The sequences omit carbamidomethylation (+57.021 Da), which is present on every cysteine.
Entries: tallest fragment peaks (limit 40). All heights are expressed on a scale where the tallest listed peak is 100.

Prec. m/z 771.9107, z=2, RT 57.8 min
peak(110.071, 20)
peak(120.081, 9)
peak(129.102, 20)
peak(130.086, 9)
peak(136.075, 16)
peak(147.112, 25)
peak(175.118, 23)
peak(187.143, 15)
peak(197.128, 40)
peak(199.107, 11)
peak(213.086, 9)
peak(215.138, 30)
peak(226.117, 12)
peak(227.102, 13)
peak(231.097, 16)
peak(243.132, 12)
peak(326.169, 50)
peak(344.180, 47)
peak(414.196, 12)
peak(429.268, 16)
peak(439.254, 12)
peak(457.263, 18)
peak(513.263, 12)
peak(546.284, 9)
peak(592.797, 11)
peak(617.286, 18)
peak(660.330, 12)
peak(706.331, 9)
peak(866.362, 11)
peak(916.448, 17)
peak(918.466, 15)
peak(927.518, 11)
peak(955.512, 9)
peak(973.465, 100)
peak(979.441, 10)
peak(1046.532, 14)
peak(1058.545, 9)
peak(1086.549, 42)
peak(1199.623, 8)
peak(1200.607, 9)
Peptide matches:
  LTEILGGAQNGDQVK: 99%
Mods: none | Formula: C65H111N19O24 | Calculated mass: 1541.8049 Da | Explained intensity: 67% | Cleavages seen: 8 of 14 | Organism: Sparus aurata | Residues whose order the peaks leave open: L1-T2, G7-Q9, G11-V14
Peaks accounted for: 129.102 [y1-H2O]; 130.086 [y1-NH3]; 147.112 [y1]; 187.143 [a2]; 197.128 [b2-H2O]; 213.086 [internal TE-H2O]; 215.138 [b2]; 231.097 [internal TE]; 243.132 [internal EI]; 326.169 [b3-H2O]; 344.180 [b3]; 429.268 [a4]; 439.254 [b4-H2O]; 457.263 [b4]; 546.284 [y5]; 660.330 [y6]; 916.448 [y9]; 973.465 [y10]; 1086.549 [y11]; 1199.623 [y12]

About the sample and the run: The sample derives from Sparus aurata. Skin mucus diluted, solubilised with DTT/EDTA buffer, cleaned up with a 2D clean-up kit, SP3 preparation, trypsin/LysC digestion; nanoLC C18 (50 cm) on Q Exactive, positive DDA top-10 HCD. Recorded for this sample: material: skin mucus; treatment: hypoxia. Protein digestion was performed with trypsin. Analysis was carried out on Q Exactive.